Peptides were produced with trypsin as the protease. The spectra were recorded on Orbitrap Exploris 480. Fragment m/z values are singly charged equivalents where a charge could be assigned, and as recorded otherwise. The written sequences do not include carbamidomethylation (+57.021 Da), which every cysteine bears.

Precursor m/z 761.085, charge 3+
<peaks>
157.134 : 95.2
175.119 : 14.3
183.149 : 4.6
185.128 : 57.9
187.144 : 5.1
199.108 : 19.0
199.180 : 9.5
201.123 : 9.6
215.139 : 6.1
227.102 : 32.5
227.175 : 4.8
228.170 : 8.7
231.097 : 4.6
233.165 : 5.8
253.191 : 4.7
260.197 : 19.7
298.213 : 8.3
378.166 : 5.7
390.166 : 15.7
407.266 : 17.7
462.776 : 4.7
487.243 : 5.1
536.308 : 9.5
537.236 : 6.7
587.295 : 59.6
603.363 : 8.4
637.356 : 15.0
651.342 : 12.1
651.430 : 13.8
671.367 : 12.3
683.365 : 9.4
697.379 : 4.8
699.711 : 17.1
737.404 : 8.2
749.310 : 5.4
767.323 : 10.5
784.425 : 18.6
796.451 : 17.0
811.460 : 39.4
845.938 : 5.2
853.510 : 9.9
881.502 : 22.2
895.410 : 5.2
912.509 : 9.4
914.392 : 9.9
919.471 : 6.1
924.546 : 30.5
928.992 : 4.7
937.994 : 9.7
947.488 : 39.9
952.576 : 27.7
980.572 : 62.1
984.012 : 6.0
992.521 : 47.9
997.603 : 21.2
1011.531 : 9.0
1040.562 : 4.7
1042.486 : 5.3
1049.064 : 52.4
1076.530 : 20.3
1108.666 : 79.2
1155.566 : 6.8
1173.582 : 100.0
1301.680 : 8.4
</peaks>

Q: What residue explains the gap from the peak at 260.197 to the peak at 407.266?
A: Observed difference: 147.069. Matching residue: phenylalanine (F). Residue mass: 147.068.

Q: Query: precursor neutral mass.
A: The m/z less the proton mass (1.00728), all multiplied by 3, is 2280.233 Da.

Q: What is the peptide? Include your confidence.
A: ALICGRPIVKPEYFTEFLK
Confidence: 99%
Lower-ranked matches: none found

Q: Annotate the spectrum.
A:
260.197,y2
407.266,y3
536.308,y4
637.356,y5
784.425,y6
947.488,y7
1076.530,y8
1173.582,y9
587.295,y9++
1301.680,y10
651.342,y10++
912.509,y15++
992.521,y16++
1049.064,y17++
699.711,y17+++
737.404,y18+++
185.128,b2
298.213,b3
671.367,b6
881.502,b8
980.572,b9
1108.666,b10
603.363,b11++
937.994,b16++
1011.531,b17++
1155.566,y9-H2O
984.012,y16-NH3++
928.992,b16-H2O++
157.134,a2
853.510,a8
952.576,a9
199.108,int. PE-CO
199.180,int. LI-CO
227.102,int. PE
227.175,int. LI
228.170,int. VK
231.097,int. TE
378.166,int. FTE
390.166,int. PEY
487.243,int. ICGR
537.236,int. PEYF
767.323,int. PEYFTE